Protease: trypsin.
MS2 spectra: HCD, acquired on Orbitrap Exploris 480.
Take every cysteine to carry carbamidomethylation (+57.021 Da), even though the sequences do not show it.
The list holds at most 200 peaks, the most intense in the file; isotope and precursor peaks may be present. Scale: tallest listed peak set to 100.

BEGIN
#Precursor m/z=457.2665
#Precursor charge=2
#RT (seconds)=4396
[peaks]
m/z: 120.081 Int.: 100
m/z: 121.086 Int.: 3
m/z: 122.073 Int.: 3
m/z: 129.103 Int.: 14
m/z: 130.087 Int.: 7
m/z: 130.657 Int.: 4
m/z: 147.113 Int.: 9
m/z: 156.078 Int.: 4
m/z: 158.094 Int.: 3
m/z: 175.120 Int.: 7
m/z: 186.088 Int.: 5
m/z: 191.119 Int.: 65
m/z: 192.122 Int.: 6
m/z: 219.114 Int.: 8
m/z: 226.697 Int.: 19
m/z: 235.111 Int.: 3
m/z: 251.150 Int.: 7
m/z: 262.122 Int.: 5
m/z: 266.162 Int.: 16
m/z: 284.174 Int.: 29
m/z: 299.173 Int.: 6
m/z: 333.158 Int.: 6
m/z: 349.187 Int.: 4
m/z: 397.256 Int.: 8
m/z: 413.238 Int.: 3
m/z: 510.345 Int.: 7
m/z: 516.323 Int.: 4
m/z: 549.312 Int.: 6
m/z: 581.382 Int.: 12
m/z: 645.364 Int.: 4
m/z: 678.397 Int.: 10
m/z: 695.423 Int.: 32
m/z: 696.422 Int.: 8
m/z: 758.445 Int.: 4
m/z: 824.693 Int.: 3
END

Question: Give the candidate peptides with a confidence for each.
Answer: AFNALIHK, 0.99

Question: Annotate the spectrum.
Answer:
120.08	immonium F
121.09	immonium F isotope
129.10	y1-H2O
130.09	y1-NH3
147.11	y1
158.09	int(NA-CO)
186.09	int(NA)
191.12	a2
192.12	a2 isotope
219.11	b2
251.15	int(IH)
262.12	int(FN)
266.16	y2-H2O
284.17	y2
299.17	int(NAL)
333.16	b3
397.26	y3
413.24	y7-NH3++
510.35	y4
581.38	y5
678.40	y6-NH3
695.42	y6
696.42	y6 isotope

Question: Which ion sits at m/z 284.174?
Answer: Peak at m/z 284.174, assigned y2: the last 2 residues (HK), charge 1+.

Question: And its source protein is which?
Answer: Spectrin beta chain, erythrocytic (SPTB, P11277), residues 207 to 214; number of other genes with the same peptide: 1.

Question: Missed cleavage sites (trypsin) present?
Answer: It has none.

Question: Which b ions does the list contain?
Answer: b2 and b3.